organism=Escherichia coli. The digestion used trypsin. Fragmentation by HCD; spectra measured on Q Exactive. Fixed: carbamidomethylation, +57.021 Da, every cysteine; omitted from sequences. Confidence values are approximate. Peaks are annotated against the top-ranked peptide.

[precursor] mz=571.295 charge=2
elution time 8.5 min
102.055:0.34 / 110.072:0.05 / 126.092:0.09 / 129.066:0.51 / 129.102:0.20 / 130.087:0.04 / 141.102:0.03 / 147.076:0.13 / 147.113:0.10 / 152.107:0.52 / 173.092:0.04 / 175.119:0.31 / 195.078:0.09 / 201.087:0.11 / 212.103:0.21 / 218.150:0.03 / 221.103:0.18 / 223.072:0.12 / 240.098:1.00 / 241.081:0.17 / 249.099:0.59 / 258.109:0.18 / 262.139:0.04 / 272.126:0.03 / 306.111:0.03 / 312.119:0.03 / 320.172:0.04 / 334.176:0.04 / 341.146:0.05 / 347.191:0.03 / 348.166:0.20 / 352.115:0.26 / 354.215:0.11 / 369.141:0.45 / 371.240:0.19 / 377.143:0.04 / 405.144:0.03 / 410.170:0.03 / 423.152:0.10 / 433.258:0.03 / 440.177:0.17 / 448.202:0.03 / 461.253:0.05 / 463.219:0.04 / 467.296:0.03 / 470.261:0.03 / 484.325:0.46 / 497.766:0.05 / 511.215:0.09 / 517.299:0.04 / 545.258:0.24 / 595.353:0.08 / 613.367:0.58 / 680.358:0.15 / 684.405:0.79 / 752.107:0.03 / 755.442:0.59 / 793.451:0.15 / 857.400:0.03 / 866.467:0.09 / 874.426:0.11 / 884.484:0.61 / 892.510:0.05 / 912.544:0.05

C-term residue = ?
R = arginine.

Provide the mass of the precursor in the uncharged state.
1140.575 Da = 2 × (m/z − 1.00728).

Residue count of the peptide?
9 residues long.

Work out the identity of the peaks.
175.12: y1 | 371.24: y2 | 484.33: y3 | 613.37: y4 | 684.41: y5 | 755.44: y6 | 884.48: y7 | 258.11: b2 | 354.22: y2-NH3 | 467.30: y3-NH3 | 595.35: y4-H2O | 866.47: y7-H2O | 497.77: y8-H2O++ | 240.10: b2-H2O | 241.08: b2-NH3 | 369.14: b3-H2O | 440.18: b4-H2O | 511.22: b5-H2O | 102.06: a1 | 173.09: int(EA-CO) | 201.09: int(EA) | 272.13: int(EAA)

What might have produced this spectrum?
EQEAAELK[Crotonyl]R
Confidence in the match: secure, 99%